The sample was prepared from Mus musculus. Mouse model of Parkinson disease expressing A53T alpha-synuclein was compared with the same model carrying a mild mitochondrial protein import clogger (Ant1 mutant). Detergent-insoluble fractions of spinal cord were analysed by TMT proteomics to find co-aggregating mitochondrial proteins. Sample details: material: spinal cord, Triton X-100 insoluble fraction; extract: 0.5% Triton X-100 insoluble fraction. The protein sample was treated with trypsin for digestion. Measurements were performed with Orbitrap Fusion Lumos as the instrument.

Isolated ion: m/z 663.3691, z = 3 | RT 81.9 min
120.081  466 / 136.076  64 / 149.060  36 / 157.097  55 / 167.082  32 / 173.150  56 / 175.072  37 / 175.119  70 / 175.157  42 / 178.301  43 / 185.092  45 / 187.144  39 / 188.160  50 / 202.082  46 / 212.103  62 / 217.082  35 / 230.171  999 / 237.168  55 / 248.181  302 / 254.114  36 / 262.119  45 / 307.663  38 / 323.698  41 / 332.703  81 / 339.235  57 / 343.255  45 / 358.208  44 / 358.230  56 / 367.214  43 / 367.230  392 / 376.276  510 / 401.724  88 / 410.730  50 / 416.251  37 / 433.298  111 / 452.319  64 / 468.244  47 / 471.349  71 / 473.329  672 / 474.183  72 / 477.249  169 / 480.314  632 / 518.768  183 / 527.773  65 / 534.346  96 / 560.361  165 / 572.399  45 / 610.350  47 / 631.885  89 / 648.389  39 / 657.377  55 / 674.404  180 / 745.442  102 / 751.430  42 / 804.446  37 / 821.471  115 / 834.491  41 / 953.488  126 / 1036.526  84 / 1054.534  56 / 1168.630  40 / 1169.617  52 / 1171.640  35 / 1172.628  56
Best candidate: (tmt)-HLPSSSDTLFNSPK(tmt) 0.99
Modified residues: a TMT 6/10/11-plex tag on the N-terminus and a TMT 6/10/11-plex tag on K14
Precursor mass error: +3.7 ppm
Explained intensity: 75%
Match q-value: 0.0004
Source protein: Contactin-associated protein-like 2 (Cntnap2, Q9CPW0)
Precursor neutral mass: 1987.085 Da
Specificity: one end was not made by the enzyme
Annotated peaks:
  376.276 y1
  473.329 y2
  237.168 y2++
  560.361 y3
  674.404 y4
  821.471 y5
  367.230 b1
  480.314 b2
  332.703 b4++
  751.430 b5
  953.488 b7
  477.249 b7++
  1054.534 b8
  527.773 b8++
  657.377 y4-NH3
  804.446 y5-NH3
  323.698 b4-H2O++
  367.214 b5-H2O++
  410.730 b6-H2O++
  468.244 b7-H2O++
  1036.526 b8-H2O
  518.768 b8-H2O++
  339.235 a1
  452.319 a2
  157.097 int PS-CO
  167.082 int PS-H2O
  175.072 int SS
  185.092 int PS
  202.082 int NS
  217.082 int DT
  262.119 int FN
  474.183 int PSSSD
  120.081 imm(F)
  230.171 tag ion